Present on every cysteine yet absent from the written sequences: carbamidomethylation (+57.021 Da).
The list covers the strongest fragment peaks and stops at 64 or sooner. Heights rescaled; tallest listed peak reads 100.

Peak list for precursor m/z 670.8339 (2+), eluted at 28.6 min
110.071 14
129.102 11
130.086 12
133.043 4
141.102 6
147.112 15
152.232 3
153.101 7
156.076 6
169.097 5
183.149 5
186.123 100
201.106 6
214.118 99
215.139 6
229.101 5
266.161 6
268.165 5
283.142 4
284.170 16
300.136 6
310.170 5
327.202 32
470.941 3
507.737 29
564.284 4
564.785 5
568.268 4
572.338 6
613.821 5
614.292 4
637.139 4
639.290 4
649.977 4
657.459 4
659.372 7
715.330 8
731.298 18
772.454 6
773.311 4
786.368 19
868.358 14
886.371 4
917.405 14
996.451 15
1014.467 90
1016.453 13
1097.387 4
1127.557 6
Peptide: NVLPMATSQDHK (confidence 0.99)
Mods: none | Formula: C56H93N17O19S | Calculated monoisotopic mass: 1339.6554 Da | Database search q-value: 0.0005
Ion assignments:
m/z 110.071: imm H
m/z 129.102: y1-H2O
m/z 130.086: y1-NH3
m/z 147.112: y1
m/z 186.123: a2
m/z 201.106: internal PM-CO
m/z 214.118: b2
m/z 229.101: internal PM
m/z 266.161: y2-H2O
m/z 284.170: y2
m/z 300.136: internal PMA
m/z 310.170: b3-NH3
m/z 327.202: b3
m/z 507.737: y9++
m/z 564.284: y10++
m/z 564.785: y10++ isotope
m/z 613.821: y11++
m/z 614.292: y5
m/z 715.330: y6
m/z 786.368: y7
m/z 917.405: y8
m/z 996.451: y9-H2O
m/z 1014.467: y9
m/z 1127.557: y10

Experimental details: Proteins were cut into peptides with trypsin. Instrument = Q Exactive.